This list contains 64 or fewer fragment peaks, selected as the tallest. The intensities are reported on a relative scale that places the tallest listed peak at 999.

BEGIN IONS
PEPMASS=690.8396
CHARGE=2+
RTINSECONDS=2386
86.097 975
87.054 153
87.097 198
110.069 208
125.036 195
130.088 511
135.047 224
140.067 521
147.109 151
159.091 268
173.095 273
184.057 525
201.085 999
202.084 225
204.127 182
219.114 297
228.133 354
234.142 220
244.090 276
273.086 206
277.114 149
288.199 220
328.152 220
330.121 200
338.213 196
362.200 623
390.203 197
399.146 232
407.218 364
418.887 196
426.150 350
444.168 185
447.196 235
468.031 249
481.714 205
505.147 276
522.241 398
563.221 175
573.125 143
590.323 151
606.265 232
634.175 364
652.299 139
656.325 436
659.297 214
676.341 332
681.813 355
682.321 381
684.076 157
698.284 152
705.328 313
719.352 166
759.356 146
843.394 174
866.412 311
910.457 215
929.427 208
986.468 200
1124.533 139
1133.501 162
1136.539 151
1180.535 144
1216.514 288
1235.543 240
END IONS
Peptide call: (-17.03)-QLINSHVEDNTK (0.98)
Modified residues: cyclisation to pyroglutamate on the N-terminus; Molecular formula: C58H93N17O22; Calculated monoisotopic mass: 1379.6681 Da; Intensity explained: 28%; Protein match: CBS domain-containing protein (cbs, I3R769); Taxon: Haloferax mediterranei; Precursor neutral mass: 1379.665 Da; Stretches of unproven order: Q1-I3, S5-H6, E8-D9
Annotation: 147.109 y1 | 362.200 y3 | 606.265 y5 | 705.328 y6 | 929.427 y8 | 522.241 y9^2 | 338.213 b3 | 676.341 b6 | 1133.501 b10 | 130.088 y1-NH3 | 682.321 parent-NH3^2 | 86.097 imm L/I | 87.054 imm N | 110.069 imm H

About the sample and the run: Sample source (organism): Haloferax mediterranei ATCC 33500. Digestion was done with trypsin. The technique used to fragment the peptides was CID.